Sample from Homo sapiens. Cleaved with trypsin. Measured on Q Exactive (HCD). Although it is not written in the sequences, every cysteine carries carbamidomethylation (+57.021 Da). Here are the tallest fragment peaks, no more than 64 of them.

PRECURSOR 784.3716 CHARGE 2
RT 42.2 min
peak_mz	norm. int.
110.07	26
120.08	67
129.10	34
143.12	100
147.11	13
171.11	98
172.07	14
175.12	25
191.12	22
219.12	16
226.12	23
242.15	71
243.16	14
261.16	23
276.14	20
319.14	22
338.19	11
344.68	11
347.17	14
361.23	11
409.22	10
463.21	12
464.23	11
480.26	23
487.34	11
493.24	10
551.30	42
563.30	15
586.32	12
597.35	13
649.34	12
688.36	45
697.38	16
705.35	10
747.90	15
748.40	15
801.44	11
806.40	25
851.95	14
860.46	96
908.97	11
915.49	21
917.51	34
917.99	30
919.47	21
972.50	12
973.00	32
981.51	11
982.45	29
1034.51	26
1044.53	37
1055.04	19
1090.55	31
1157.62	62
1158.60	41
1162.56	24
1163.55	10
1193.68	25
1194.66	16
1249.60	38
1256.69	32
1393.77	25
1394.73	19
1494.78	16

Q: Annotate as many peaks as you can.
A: 120.08 is Imm-F; 172.07 is b2; 175.12 is y1; 319.14 is b3; 463.21 is y3; 705.35 is y5; 806.40 is y6; 919.47 is y7; 1034.51 is y8; 1162.56 is y10; 1249.60 is y11

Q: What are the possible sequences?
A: NGFSGADLTEICQR
Estimated probability: 0.99

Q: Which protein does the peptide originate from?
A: Transitional endoplasmic reticulum ATPase (VCP, P55072), residues 680 to 693.